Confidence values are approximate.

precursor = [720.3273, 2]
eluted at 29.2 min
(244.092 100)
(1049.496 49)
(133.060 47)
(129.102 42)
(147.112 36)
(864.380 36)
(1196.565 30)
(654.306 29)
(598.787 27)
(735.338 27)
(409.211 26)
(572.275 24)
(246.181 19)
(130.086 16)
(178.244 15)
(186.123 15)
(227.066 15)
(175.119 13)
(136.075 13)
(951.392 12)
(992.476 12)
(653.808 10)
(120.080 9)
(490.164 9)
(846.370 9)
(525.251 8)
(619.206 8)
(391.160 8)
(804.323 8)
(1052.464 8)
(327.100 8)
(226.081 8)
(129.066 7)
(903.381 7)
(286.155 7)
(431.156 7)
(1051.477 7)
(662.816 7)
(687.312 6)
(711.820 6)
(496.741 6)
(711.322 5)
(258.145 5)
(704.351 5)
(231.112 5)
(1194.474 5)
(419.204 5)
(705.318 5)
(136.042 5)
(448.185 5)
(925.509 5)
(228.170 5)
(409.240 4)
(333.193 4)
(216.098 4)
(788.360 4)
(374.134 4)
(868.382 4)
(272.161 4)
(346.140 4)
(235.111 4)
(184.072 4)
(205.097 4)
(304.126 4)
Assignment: DQFGKEYYM(+31.99)VK (90%)
Mods: dioxidation on M9 | Calculated mass: 1438.6439 Da | Error: -2.7 ppm | Share of listed intensity explained: 79% | Cleavages seen: 10 of 10 | Precursor neutral mass: 1438.640 Da | Residues whose order the peaks leave open: none
Interpreted peaks: 120.08 -> imm F; 129.10 -> y1-H2O; 130.09 -> y1-NH3; 136.08 -> imm Y; 147.11 -> y1; 186.12 -> internal GK; 205.10 -> internal FG; 216.10 -> a2; 226.08 -> b2-H2O; 227.07 -> b2-NH3; 228.17 -> y2-H2O; 244.09 -> b2; 246.18 -> y2; 258.15 -> internal KE; 327.10 -> internal YM(+31.99); 333.19 -> internal FGK; 374.13 -> b3-NH3; 391.16 -> b3; 409.21 -> y3; 431.16 -> b4-NH3; 448.19 -> b4; 490.16 -> internal YYM(+31.99); 496.74 -> y7++; 525.25 -> y8++; 572.28 -> y4; 598.79 -> y9++; 619.21 -> internal EYYM(+31.99); 653.81 -> y10-H2O++; 654.31 -> y10-NH3++; 662.82 -> y10++; 687.31 -> b6-H2O; 705.32 -> b6; 711.32 -> prec-H2O++; 711.82 -> prec-NH3++; 735.34 -> y5; 846.37 -> y6-H2O; 864.38 -> y6; 868.38 -> b7; 992.48 -> y7; 1049.50 -> y8; 1194.47 -> b9; 1196.57 -> y9

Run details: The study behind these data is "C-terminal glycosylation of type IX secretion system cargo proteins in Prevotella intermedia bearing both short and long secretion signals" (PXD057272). The sample analysed here came from Prevotella intermedia ATCC 25611 = DSM 20706. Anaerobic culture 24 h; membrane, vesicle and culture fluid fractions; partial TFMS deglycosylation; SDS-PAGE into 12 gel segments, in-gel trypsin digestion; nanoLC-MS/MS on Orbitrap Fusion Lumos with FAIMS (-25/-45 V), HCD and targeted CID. Experimental condition: strain: ATCC 25611; medium: brain-heart infusion and tryptic soy broth with hemin, vitamin K and cysteine; time: 24 h growth. The peptides result from digestion with trypsin. Instrument = Orbitrap Fusion Lumos.